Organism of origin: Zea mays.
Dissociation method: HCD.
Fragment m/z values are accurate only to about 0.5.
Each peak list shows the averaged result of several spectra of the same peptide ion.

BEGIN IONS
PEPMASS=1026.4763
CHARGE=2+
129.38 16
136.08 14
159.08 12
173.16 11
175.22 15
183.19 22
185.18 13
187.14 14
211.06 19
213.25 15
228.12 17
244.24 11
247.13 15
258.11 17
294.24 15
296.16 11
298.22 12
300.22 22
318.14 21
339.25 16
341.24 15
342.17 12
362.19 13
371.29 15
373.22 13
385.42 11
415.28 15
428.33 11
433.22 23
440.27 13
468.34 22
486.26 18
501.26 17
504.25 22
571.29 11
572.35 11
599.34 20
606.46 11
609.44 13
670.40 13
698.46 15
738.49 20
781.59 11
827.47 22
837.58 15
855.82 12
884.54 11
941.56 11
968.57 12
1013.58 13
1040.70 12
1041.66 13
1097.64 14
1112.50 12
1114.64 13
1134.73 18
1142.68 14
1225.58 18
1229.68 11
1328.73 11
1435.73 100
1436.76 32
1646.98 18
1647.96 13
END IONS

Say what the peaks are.
294.24 y2 +FK
609.44 y4 +WE
738.49 y5 +E
837.58 y6 +V
968.57 y7 +M
1097.64 y8 +E
1225.58 y9 +Q
1435.73 y11 +PI
187.14 b2 +AD
318.14 b3 +M
433.22 b4 +D
504.25 b5 +A
827.47 b8 +LPI
300.22 b3-H2O
415.28 b4-H2O
486.26 b5-H2O
599.34 b6-H2O
1436.76 y11 iso1

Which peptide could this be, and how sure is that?
ADMDALPIQEMVEWEFK
ID confidence: 99%
Also possible: none in contention

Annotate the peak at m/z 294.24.
The ion at m/z 294.24 is y2, corresponding to the last 2 residues (FK), charge 1+.